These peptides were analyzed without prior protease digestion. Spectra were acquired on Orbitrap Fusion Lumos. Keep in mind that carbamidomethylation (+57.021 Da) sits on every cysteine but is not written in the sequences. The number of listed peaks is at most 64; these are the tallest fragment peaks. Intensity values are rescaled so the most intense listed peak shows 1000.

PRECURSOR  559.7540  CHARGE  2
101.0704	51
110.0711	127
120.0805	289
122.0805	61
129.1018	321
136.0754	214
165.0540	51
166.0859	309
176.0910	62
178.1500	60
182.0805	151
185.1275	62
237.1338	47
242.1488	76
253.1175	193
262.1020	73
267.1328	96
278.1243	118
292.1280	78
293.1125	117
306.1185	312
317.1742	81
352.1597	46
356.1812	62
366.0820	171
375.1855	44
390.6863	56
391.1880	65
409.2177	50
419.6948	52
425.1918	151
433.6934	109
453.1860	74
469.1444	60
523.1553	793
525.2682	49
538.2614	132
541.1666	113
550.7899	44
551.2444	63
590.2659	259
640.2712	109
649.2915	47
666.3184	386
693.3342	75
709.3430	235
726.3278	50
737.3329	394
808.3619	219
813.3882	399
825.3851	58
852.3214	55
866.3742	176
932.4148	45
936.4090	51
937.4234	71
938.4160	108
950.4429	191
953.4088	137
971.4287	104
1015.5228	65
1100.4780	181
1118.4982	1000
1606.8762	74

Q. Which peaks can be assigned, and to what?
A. 166.09 (y1+), 253.12 (y2+), 409.22 (y3+), 538.26 (y4+), 666.32 (y5+), 813.39 (y6+), 950.44 (y7+), 306.12 (b3+), 453.19 (b4+), 433.69 (b7++), 953.41 (b8+), 649.29 (y5-NH3+), 278.12 (a3+), 425.19 (a4+), 551.24 (precursor-NH3++), 1118.50 (precursor+), 101.07 (imm. Q), 110.07 (imm. H), 120.08 (imm. F)

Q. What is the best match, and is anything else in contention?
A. [-17.0265]-QGHFQERSF
Assignment confidence: 99%
Also possible: n/a